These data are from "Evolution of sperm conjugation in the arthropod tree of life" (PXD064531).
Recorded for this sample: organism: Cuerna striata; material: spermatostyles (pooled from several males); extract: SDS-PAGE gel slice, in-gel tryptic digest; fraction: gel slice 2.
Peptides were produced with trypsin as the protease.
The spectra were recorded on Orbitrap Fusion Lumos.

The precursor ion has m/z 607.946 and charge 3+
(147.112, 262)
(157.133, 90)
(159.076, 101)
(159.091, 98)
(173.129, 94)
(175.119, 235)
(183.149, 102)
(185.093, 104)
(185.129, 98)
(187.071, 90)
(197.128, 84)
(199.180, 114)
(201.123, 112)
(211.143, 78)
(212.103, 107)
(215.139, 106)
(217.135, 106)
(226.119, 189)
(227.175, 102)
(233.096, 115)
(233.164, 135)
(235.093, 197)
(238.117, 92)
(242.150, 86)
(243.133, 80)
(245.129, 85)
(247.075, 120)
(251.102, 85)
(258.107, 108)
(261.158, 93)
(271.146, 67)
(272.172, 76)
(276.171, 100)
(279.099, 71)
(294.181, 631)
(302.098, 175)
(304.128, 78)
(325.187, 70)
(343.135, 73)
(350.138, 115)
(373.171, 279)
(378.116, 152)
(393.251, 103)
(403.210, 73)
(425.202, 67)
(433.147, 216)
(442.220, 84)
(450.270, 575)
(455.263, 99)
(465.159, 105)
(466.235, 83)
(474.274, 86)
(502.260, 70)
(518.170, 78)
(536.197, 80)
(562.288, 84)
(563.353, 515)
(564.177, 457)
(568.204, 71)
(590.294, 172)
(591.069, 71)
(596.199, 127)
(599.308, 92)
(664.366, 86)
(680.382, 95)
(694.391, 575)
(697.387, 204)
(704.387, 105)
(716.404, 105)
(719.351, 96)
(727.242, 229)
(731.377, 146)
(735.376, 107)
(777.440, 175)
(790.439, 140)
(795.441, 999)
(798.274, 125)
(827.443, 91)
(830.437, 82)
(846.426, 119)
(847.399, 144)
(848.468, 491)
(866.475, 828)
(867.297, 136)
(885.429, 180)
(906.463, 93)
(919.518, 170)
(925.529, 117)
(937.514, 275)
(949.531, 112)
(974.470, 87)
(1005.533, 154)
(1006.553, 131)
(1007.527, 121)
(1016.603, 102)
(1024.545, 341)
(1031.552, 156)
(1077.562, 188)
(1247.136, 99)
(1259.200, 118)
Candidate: MMDADYASAATMLGVFK
Chance of being right: 99%
Mods: none; Monoisotopic mass: 1820.8147 Da; Cleavages seen: 13 of 16; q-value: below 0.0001; Order taken from the database: M1-D3, A4-D5
Annotated peaks: y1 (147.112); y2 (294.181); y3 (393.251); y3 2+ (197.128); y4 (450.270); y5 (563.353); y6 (694.391); y7 (795.441); y8 (866.475); y9 (937.514); y10 (1024.545); b3 (378.116); b5 (564.177); b6 (727.242); b7 (798.274); y2-H2O (276.171); y7-H2O (777.440); y8-H2O (848.468); y10-NH3 (1007.527); y11-H2O (1077.562); b8-H2O (867.297); a2 (235.093); internal AS (159.076); internal DA (187.071); internal ML-CO (217.135); internal TM (233.096); internal ML (245.129); internal MD (247.075); internal DAD (302.098); internal DADY (465.159)